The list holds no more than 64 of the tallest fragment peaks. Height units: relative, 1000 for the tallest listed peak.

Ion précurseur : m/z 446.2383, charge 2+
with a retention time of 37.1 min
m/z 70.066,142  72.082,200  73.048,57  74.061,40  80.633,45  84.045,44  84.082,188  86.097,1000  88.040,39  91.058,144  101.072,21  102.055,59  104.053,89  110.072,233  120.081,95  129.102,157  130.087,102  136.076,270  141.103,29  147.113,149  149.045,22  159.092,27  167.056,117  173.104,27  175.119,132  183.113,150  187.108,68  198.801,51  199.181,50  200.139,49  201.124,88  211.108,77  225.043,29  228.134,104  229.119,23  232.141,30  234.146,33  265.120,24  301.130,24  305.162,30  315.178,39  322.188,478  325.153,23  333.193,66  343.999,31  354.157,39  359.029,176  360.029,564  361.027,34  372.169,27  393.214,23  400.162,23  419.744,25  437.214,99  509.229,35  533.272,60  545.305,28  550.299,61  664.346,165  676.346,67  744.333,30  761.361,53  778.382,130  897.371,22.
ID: LNNIDFR
Assignment confidence: 0.99
Formula: C39H62N12O12
Theoretical neutral mass: 890.4610 Da
Precursor error: +1.2 ppm
Share of listed intensity explained: 40%
Bond coverage: 6 of 6
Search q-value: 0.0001
Measured neutral mass: 890.462 Da
Fragment matches:
m/z 175.12: y1
m/z 322.19: y2
m/z 437.21: y3
m/z 550.30: y4
m/z 664.35: y5
m/z 778.38: y6
m/z 228.13: b2
m/z 305.16: y2-NH3
m/z 533.27: y4-NH3
m/z 761.36: y6-NH3
m/z 211.11: b2-NH3
m/z 325.15: b3-NH3
m/z 200.14: a2
m/z 86.10: imm L/I
m/z 88.04: imm D
m/z 120.08: imm F

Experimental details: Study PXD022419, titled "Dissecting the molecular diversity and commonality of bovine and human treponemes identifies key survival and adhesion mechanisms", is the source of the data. The sample: organism: Treponema phagedenis; material: cell pellet. The peptides come from proteins digested with trypsin. What were the spectra measured on? Q Exactive.